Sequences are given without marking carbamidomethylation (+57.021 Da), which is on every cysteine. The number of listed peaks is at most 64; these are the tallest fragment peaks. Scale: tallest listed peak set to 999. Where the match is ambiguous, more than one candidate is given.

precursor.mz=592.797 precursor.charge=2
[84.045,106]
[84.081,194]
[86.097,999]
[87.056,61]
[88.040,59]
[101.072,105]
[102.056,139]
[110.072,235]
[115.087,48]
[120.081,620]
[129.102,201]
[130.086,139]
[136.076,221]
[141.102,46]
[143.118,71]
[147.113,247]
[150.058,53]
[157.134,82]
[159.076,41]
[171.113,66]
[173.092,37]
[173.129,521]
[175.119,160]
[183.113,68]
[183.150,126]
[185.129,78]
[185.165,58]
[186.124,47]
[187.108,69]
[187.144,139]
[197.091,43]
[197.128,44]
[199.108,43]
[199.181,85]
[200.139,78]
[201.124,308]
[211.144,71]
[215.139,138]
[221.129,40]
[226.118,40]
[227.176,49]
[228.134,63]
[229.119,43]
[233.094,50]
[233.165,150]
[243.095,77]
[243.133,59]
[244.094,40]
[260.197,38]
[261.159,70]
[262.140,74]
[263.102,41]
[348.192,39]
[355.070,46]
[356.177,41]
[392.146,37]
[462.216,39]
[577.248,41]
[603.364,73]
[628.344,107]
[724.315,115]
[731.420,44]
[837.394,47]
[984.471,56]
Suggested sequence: SIFIFDEADK (prob. 99%)
Modified residues: none
Matched intensity: 58%
Protein: Torsin-like protein (ooc-5, Q95NU5)
Species: Caenorhabditis elegans
Residues whose order the peaks leave open: S1-I2, E7-A8
Peaks accounted for:
* 86.097 = imm(L/I)
* 120.081 = imm(F)
* 173.129 = a2
* 201.124 = b2
* 147.113 = y1
* 129.102 = y1-H2O
* 84.081 = imm(K-NH3)
* 233.165 = int. IF-CO
* 102.056 = imm(E)
* 130.086 = y1-NH3
* 724.315 = y6
* 84.045 = imm(E-H2O)
* 262.140 = y2
* 261.159 = int. IF
* 183.113 = b2-H2O
* 88.040 = imm(D)
* 984.471 = y8
* 837.394 = y7
* 263.102 = int. FD
* 577.248 = y5
* 462.216 = y4
* 348.192 = b3
* 392.146 = int. FDE

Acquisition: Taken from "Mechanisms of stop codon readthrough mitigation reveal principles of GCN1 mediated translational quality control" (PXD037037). Organisms in this study: Caenorhabditis elegans and Homo sapiens. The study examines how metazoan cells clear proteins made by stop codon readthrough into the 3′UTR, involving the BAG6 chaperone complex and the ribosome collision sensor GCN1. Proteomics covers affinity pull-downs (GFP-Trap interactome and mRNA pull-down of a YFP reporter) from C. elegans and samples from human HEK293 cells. Proteins were digested with trypsin. Spectra were recorded on Q Exactive HF using HCD fragmentation.